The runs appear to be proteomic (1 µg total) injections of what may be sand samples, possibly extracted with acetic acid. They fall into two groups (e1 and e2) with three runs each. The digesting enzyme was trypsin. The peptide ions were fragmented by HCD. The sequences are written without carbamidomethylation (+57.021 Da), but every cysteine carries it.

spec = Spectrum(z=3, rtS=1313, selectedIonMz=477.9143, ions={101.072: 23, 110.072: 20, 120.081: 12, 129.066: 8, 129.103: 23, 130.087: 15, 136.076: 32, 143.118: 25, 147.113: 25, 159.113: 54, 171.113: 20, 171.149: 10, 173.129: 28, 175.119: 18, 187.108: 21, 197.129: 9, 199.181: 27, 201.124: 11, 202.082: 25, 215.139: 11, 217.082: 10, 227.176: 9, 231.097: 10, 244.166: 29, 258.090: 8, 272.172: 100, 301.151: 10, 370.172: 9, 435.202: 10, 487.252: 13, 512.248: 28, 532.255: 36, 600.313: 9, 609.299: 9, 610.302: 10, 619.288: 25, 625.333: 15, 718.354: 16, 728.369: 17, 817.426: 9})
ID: SVSNVQVVSPCQK - 0.99
Formula: C59H102N18O21S
Precursor error: +1.6 ppm
Explained intensity: 36%
Backbone bonds with an ion: 8 of 12
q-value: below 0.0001
Order not shown by the fragments: S1-V2, S3-V5, C11-Q12
Annotation: 101.072 [Imm-Q], 129.103 [y_1-H2O], 130.087 [y_1-NH3], 147.113 [y_1], 159.113 [a_2], 187.108 [b_2], 301.151 [int(VSN)], 370.172 [b_4-H2O], 435.202 [y_3], 487.252 [b_5], 532.255 [y_4], 619.288 [y_5], 718.354 [y_6], 817.426 [y_7]